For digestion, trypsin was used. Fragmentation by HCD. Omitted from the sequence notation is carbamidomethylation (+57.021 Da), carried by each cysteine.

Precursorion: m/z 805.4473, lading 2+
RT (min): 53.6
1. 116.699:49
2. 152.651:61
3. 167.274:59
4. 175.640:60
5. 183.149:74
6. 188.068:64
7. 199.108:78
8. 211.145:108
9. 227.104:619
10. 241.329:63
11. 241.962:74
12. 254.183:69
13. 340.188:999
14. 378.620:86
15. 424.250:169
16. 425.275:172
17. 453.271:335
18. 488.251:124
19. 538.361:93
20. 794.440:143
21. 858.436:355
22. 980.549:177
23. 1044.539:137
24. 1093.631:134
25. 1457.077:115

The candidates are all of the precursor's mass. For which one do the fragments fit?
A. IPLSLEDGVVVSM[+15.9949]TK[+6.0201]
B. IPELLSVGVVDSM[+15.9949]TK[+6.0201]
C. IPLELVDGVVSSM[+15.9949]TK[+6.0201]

B. For the b and y ions, the match counts are 3 for A, 7 for B and 5 for C.

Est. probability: 99%
Assignments: y2 at 254.183; y4 at 488.251; y8 at 858.436; y10 at 1044.539; b2 at 211.145; b3 at 340.188; b4 at 453.271; y4-CH4SO at 424.250; y8-CH4SO at 794.440; y11-CH4SO at 1093.631; a2 at 183.149; a4 at 425.275; int PE-CO at 199.108; int PE at 227.104